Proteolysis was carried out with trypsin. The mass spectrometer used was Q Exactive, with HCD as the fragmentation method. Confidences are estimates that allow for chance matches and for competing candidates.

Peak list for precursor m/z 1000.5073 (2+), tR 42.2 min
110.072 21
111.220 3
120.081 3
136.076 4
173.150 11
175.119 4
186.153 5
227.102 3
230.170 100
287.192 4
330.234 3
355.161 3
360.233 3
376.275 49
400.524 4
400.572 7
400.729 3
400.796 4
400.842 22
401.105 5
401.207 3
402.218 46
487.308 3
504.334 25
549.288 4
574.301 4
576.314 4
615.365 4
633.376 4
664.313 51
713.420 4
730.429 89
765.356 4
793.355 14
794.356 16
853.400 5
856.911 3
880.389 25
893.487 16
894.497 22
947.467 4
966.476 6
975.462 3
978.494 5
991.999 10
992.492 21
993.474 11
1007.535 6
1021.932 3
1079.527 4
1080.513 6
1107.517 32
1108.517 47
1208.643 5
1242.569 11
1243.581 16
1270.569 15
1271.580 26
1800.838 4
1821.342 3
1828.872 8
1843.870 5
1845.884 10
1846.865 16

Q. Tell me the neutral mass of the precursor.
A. 1999.000 Da, the result of (m/z minus 1.00728) times 2.

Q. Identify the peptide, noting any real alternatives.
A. {"[+229.1629]-GDFDESLNYPEQK[+229.1629]": "high, 99%"}

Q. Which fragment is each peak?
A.
cleaved tag: 230.170
y4: 730.429
b4: 664.313
y1: 376.275
b2: 402.218
b8: 1107.517
b6: 880.389
y2: 504.334
precursor-NH3^2 iso1: 992.492
y5: 893.487
b9: 1270.569
b5: 793.355
b7: 993.474
precursor-NH3^2: 991.999
y6: 1007.535
b1: 287.192
Y immonium: 136.076
b3: 549.288
y3-H2O: 615.365
a5: 765.356
y3: 633.376
y2-NH3: 487.308
b7-H2O: 975.462
F immonium: 120.081
int(PEQ): 355.161
int(PE): 227.102

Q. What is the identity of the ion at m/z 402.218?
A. The m/z 402.218 peak is b2, meaning the first 2 residues (GD), charge 1+.

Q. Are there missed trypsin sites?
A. It has none.